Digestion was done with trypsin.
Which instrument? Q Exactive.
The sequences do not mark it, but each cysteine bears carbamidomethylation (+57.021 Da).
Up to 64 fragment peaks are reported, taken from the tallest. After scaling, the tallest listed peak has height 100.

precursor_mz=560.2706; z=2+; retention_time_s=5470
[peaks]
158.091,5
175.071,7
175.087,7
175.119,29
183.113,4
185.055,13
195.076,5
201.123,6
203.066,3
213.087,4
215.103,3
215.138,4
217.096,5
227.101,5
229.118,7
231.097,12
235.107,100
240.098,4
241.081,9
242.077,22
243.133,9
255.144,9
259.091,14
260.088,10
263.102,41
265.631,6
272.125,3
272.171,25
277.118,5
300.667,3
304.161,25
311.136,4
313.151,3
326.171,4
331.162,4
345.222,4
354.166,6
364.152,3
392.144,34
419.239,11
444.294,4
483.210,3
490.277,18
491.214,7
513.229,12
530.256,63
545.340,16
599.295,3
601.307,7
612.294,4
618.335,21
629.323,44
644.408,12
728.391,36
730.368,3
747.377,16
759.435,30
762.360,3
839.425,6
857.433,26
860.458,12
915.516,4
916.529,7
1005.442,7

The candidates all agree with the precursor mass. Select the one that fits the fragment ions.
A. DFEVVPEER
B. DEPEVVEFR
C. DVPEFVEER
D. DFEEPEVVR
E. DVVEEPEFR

Choose A, DFEVVPEER. Matching the b and y ions to the spectrum gives 10 for A, 1 for B, 3 for C, 5 for D and 2 for E.

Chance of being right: 99%
Assignments: y1-NH3 158.091, y1 175.119, int(EV-CO) 201.123, int(PE) 227.101, int(EV) 229.118, int(EE-CO) 231.097, a2 235.107, int(EE-H2O) 241.081, int(EE) 259.091, b2 263.102, y4²⁺ 265.631, int(FE) 277.118, y2 304.161, int(VPE) 326.171, a3 364.152, b3 392.144, b4 491.214, y4-NH3 513.229, y4 530.256, y5-NH3 612.294, y5 629.323, y6 728.391, y7-H2O 839.425, y7 857.433
Probable co-eluting peptide: DSGVDVTVGLR [z=2] - b2 203.066, b3 260.088, y3 345.222, y4 444.294, y5 545.340, y6 644.408, y7 759.435